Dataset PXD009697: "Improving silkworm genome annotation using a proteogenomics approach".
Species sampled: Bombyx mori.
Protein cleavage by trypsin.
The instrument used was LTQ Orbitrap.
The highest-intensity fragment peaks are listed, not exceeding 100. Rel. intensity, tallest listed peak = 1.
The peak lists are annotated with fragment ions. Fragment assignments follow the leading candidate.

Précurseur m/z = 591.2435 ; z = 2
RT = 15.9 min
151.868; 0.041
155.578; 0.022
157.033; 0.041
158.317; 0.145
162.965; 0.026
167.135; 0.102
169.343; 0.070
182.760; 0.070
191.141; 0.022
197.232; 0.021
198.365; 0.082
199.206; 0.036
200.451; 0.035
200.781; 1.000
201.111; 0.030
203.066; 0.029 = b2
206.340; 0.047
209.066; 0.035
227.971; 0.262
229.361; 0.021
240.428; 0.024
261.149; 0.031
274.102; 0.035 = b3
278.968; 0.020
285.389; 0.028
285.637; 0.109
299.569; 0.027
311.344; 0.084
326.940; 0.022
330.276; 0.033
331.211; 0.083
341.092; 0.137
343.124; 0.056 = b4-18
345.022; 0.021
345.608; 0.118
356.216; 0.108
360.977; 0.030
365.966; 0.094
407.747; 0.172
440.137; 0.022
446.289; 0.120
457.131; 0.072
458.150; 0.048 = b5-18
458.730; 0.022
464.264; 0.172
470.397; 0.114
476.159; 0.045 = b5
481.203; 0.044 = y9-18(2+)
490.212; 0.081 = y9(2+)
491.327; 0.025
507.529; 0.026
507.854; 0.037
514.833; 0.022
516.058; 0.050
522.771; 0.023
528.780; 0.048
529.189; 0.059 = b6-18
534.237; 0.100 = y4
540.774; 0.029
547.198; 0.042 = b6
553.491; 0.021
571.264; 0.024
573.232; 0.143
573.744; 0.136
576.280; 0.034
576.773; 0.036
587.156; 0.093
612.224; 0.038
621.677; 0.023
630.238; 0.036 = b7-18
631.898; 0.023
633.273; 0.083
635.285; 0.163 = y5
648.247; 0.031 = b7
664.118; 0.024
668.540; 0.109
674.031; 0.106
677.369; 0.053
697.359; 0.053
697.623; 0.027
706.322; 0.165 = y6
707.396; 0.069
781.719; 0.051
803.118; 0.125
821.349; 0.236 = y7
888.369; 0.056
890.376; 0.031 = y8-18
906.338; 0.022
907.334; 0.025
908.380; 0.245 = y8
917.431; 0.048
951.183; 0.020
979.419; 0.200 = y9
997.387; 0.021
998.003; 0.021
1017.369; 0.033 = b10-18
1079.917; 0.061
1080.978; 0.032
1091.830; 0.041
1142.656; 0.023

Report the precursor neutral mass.
With 1.00728 as the proton mass, (m/z − 1.00728) × 2 = 1180.472 Da.

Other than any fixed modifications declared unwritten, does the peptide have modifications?
No, none.

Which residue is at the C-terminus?
That is lysine (K).

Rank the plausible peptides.
SDASDATEEEK
Posterior probability: 99%
Other possibilities: n/a